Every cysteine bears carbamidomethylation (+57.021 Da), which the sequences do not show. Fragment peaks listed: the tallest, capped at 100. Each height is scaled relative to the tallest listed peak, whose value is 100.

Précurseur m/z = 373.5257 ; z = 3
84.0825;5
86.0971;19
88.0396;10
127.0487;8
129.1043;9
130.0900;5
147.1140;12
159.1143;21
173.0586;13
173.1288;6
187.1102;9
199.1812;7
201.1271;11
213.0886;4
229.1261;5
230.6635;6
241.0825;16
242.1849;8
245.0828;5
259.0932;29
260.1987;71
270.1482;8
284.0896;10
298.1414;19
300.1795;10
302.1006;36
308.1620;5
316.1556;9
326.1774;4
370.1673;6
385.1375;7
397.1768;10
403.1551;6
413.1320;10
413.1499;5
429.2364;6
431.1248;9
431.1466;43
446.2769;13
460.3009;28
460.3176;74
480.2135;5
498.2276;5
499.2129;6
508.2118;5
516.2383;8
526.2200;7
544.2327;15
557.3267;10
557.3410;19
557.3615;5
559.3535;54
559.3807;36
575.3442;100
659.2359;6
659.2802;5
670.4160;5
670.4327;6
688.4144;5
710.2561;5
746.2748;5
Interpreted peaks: 147.1140 [y_1 +K], 260.1987 [y_2 +I], 460.3176 [y_4 +SL], 230.6635 [y_4++], 575.3442 [y_5 +D], 688.4144 [y_6 +L], 173.0586 [b_2 +GD], 302.1006 [b_3 +E], 431.1466 [b_4 +E], 544.2327 [b_5 +L], 746.2748 [b_7 +DS], 129.1043 [y_1-H2O], 557.3267 [y_5-H2O], 670.4160 [y_6-H2O], 284.0896 [b_3-H2O], 413.1320 [b_4-H2O], 526.2200 [b_5-H2O], 516.2383 [a_5], 173.1288 [int. SL-CO], 201.1271 [int. SL], 241.0825 [int. EE-H2O], 259.0932 [int. EE], 298.1414 [int. LDS-H2O], 316.1556 [int. LDS], 429.2364 [int. LDSL], 84.0825 [imm K-NH3], 86.0971 [imm L/I], 88.0396 [imm D]
Proposed peptides:
#1 GDEELDSLIK | confident, 99%
Modifications: none; Elemental formula: C47H79N11O20; Share of listed intensity explained: 63%; Residues the ladder does not order: G1-D2

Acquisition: Source species: Homo sapiens. Deep single-shot proteome profiling of a human induced pluripotent stem cell line using a two-meter monolithic silica C18 capillary column without prefractionation. There are no experimental groups; runs appear to be repeated analyses of three samples. The sample: strain: 585A1 induced pluripotent stem cell line; material: cells. Protein cleavage by trypsin. Source instrument: TripleTOF 5600.